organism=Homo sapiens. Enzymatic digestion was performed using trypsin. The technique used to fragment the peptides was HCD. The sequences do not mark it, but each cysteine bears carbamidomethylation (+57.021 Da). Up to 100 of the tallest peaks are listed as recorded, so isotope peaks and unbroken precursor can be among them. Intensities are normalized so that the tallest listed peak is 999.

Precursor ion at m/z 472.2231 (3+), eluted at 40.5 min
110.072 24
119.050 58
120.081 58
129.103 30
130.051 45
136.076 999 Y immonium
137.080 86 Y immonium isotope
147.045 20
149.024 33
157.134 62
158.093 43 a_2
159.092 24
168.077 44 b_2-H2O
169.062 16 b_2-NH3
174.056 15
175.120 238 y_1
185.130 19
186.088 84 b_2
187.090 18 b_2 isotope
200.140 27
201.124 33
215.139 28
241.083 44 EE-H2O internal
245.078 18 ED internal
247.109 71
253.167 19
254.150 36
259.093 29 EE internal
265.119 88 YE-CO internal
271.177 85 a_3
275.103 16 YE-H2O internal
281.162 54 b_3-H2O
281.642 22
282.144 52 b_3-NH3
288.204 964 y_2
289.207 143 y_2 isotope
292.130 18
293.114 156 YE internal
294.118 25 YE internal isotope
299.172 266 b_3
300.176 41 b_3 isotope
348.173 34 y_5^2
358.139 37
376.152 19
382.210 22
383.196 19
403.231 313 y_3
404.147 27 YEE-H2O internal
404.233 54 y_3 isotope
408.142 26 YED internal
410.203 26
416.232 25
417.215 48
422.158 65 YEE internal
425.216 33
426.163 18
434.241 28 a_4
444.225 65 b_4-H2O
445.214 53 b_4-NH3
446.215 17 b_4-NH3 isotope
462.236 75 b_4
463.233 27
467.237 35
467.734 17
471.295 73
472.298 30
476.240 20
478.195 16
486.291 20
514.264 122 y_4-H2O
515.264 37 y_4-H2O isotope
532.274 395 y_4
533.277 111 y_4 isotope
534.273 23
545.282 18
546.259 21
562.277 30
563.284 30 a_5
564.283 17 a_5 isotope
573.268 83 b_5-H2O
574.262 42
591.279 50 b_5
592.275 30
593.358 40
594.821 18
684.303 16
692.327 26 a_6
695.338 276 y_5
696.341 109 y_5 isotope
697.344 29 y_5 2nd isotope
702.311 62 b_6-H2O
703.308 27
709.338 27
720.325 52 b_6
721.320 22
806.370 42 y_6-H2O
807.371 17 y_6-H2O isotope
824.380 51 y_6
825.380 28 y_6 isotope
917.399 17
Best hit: QGIYEEYEDIR, 0.99
Mods: none
Formula: C62H91N15O23
Bonds covered: 9 of 10
Neutral mass: 1413.647 Da